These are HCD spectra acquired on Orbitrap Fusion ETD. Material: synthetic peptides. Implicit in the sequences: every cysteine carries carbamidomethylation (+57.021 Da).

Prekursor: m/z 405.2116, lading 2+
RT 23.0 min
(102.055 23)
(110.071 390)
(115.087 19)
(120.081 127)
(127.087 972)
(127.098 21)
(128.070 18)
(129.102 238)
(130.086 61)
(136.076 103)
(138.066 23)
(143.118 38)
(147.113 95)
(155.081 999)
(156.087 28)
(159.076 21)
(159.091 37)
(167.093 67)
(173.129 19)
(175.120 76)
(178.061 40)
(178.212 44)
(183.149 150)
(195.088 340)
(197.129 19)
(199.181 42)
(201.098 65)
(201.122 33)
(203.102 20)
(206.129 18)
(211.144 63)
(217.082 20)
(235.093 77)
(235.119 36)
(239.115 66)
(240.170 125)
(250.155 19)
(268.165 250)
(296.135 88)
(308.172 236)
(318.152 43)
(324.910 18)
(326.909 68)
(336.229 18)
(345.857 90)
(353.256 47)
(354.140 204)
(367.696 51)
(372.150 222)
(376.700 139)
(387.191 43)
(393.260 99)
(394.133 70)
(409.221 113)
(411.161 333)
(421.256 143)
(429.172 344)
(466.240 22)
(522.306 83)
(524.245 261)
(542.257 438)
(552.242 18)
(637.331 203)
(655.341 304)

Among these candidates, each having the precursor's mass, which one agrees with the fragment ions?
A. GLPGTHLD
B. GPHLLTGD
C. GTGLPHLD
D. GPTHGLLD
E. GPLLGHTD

GPLLGHTD, labeled E. Matched b and y ions by option: 3 for A, 3 for B, 2 for C, 3 for D and 8 for E.

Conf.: 99%
Ions assigned:
155.081 → b2
127.087 → a2
542.257 → y5
110.071 → Imm-H
429.172 → y4
195.088 → internal GH
411.161 → y4-H2O
655.341 → y6
524.245 → y5-H2O
268.165 → b3
308.172 → internal LGH
372.150 → y3
354.140 → y3-H2O
637.331 → y6-H2O
183.149 → internal PL-CO
421.256 → internal LLGH
376.700 → y7++
240.170 → a3
409.221 → internal LGHT
296.135 → internal GHT
235.093 → y2
167.093 → internal GH-CO
239.115 → internal HT
211.144 → internal PL
367.696 → y7-H2O++
156.087 → b2 M+1
217.082 → y2-H2O
250.155 → b3-H2O